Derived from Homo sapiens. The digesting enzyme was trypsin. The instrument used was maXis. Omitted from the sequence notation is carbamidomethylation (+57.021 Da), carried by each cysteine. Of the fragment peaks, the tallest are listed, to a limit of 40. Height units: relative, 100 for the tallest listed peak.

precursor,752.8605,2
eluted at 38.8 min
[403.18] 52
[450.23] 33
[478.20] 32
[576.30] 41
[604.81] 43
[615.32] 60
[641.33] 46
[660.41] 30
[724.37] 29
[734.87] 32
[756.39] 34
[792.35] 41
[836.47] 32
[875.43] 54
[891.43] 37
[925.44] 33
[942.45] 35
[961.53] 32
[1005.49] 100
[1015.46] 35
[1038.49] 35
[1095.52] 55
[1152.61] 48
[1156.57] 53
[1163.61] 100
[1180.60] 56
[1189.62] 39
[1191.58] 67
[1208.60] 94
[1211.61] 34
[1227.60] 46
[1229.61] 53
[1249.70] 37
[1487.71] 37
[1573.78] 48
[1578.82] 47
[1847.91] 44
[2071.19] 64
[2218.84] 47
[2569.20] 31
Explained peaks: {"478.20": "b4", "576.30": "b10++", "604.81": "b11++", "792.35": "b7", "891.43": "b8", "1038.49": "b9", "1156.57": "y10", "1191.58": "b11-NH3", "1208.60": "b11", "1227.60": "y11"}
Peptide call: NYAEAKDVFLGMF 99%
Intensity explained: 26%
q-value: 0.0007
Protein's organism: Homo sapiens